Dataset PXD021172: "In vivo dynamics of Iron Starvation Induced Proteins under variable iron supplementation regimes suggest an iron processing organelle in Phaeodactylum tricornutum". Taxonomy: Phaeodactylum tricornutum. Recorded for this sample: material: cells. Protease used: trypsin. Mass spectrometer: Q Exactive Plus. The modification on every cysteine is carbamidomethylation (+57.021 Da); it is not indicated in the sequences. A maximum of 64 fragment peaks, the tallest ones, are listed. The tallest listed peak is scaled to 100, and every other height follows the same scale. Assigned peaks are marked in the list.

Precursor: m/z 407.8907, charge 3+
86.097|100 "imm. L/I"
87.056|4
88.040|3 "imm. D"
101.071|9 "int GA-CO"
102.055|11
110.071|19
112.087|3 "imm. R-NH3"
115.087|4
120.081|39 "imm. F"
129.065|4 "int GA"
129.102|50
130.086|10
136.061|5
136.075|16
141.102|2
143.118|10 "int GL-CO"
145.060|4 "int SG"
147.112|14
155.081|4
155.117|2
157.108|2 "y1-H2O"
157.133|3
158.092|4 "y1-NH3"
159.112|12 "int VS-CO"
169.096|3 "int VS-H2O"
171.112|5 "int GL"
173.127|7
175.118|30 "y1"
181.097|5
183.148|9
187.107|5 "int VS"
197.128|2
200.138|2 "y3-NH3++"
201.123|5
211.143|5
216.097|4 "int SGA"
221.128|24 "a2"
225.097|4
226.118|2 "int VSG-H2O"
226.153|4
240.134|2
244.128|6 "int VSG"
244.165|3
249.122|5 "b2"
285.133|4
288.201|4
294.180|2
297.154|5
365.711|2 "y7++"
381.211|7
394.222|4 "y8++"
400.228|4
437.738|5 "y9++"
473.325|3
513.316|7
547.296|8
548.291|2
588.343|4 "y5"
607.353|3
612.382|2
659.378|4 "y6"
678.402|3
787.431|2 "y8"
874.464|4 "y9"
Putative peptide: TFVSGAADGLKR
P(correct): 99%
Next best: n/a
Mods: none
Chemical formula: C53H88N16O17
Monoisotopic mass: 1220.6513 Da
Precursor error: -0.9 ppm
Matched intensity: 55%
Cleavages seen: 7 of 11
Taxon: Phaeodactylum tricornutum